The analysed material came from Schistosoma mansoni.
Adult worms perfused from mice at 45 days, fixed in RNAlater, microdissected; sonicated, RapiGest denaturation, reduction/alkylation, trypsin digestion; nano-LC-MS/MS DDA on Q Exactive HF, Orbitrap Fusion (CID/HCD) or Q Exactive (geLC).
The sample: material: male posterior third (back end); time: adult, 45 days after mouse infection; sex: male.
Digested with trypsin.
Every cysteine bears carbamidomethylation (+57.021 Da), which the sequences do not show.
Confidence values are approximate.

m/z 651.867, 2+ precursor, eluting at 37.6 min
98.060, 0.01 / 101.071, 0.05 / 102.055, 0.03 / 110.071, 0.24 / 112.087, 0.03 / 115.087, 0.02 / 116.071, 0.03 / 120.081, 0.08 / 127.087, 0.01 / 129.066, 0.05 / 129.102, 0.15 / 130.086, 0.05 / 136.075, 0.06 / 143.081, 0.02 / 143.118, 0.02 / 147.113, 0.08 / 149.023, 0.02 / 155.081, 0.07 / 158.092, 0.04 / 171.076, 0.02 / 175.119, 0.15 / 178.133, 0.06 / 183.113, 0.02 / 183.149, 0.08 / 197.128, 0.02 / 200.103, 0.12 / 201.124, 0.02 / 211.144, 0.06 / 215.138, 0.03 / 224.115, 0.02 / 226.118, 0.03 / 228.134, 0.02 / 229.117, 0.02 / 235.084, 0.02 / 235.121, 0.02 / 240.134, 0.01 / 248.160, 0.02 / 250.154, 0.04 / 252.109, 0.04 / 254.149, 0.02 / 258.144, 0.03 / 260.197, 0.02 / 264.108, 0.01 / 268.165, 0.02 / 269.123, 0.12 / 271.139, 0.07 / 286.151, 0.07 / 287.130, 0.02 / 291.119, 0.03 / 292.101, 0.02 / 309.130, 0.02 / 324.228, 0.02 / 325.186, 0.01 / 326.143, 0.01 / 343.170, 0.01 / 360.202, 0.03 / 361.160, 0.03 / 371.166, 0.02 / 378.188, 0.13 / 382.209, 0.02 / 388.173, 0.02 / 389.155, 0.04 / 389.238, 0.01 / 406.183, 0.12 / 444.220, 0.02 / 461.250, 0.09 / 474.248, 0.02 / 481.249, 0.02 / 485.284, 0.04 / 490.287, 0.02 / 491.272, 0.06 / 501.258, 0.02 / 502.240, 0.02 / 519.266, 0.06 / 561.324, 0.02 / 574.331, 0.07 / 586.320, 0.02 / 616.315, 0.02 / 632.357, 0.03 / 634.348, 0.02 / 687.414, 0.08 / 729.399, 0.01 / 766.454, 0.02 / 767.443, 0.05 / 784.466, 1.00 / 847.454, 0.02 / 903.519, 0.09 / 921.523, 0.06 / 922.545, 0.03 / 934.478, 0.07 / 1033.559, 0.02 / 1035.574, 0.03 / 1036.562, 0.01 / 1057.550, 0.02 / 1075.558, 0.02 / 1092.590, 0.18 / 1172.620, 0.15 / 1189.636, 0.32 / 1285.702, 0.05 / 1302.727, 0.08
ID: LPGNHPLLTGQR
Match confidence: 99%
Other candidates: none in contention
PTMs: none
Molecular formula: C57H95N19O16
Calculated monoisotopic mass: 1301.7204 Da
From protein: H(+)-transporting two-sector ATPase (A0A3Q0KP48)
Location: 222-233
Observed mass: 1301.719 Da
Order taken from the database: G10-Q11
Fragment matches:
101.07  Q immonium
110.07  H immonium
112.09  R-NH3 immonium
127.09  int PG-CO
155.08  int PG
158.09  y1-NH3
175.12  y1
183.15  a2
197.13  int LT-H2O
211.14  b2
215.14  int LT
224.12  int NH-CO
250.15  b3-H2O
252.11  int NH
268.17  b3
269.12  int PGN
286.15  y2-NH3
309.13  int GNH
324.23  int PLL
343.17  y3-NH3
360.20  y3
382.21  b4
406.18  int PGNH
444.22  y4-NH3
461.25  y4
491.27  a5
501.26  b5-H2O
502.24  b5-NH3
519.27  b5
574.33  y5
586.32  y11-H2O++
616.32  b6
687.41  y6
729.40  b7
766.45  y7-H2O
767.44  y7-NH3
784.47  y7
903.52  y8-H2O
921.52  y8
1035.57  y9
1075.56  y10-NH3
1092.59  y10
1172.62  y11-NH3
1189.64  y11
1302.73  prec